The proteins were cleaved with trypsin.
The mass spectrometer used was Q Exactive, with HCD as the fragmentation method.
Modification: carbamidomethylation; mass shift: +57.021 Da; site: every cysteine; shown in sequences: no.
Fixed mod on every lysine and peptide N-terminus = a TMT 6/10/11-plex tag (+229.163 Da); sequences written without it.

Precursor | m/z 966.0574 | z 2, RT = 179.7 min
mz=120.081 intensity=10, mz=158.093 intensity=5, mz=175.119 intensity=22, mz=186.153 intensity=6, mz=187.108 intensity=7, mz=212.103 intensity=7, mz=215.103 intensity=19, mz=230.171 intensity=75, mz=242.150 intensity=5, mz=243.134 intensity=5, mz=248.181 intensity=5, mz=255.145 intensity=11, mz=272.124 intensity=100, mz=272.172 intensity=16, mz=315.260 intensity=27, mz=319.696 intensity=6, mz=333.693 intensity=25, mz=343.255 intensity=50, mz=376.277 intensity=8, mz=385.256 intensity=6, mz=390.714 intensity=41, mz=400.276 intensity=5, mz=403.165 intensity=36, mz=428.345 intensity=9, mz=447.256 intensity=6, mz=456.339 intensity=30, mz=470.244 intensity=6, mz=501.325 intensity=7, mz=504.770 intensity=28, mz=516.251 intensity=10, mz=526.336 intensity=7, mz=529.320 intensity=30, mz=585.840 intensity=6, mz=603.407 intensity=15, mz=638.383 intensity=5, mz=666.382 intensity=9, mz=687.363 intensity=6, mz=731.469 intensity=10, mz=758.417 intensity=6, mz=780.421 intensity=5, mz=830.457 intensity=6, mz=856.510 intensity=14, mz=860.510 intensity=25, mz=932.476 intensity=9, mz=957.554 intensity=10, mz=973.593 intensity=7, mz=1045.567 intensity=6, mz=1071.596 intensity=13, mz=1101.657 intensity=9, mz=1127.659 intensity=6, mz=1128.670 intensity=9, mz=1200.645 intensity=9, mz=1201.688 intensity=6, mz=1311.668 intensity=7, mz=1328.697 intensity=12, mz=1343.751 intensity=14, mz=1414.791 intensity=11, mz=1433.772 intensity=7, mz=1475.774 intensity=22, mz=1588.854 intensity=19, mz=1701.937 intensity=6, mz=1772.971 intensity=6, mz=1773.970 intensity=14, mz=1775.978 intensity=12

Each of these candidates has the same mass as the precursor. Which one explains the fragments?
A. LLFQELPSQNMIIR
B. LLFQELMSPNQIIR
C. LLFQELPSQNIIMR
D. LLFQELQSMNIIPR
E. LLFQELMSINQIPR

The peptide is LLFQELQSMNIIPR (D). Tally of matched b and y ions: 12 for A, 12 for B, 12 for C, 17 for D and 14 for E.

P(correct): 99%
Peak assignments: 175.119 y1 | 272.172 y2 | 385.256 y3 | 830.457 y7 | 1071.596 y9 | 1200.645 y10 | 1328.697 y11 | 1475.774 y12 | 1588.854 y13 | 343.255 b1 | 456.339 b2 | 603.407 b3 | 731.469 b4 | 860.510 b5 | 973.593 b6 | 1101.657 b7 | 1433.772 b10 | 158.093 y1-NH3 | 255.145 y2-NH3 | 1311.668 y11-NH3 | 315.260 a1 | 428.345 a2 | 120.081 Imm-F | 230.171 cleaved tag